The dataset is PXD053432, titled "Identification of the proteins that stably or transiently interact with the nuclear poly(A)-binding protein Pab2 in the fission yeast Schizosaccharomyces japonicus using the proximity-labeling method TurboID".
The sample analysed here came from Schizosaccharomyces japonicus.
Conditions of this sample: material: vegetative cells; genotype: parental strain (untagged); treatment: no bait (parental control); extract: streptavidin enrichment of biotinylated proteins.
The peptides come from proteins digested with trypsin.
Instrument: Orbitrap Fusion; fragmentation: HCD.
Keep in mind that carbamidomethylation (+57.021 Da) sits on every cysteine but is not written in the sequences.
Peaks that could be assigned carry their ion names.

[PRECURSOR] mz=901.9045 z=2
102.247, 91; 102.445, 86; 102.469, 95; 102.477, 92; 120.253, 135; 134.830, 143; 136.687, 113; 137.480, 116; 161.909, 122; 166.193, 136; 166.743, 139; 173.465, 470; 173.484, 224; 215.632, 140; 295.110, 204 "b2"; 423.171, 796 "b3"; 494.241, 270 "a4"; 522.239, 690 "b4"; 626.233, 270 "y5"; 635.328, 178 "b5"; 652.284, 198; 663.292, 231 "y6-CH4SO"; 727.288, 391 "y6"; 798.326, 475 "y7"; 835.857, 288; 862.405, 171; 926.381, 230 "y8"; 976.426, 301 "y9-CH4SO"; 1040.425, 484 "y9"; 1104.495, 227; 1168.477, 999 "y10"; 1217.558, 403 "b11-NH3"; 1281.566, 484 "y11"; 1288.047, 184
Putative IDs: {"M[+15.9949]FQVIQNQATGCSM[+15.9949]R": "99%"}
Modified residues: oxidation on M1 and oxidation on M14
Molecular formula: C72H119N23O25S3
Calculated mass: 1801.7910 Da
Mass error: +1.9 ppm
Matched intensity: 67%
Bonds covered: 9 of 14
Order taken from the database: M1-F2, G11-R15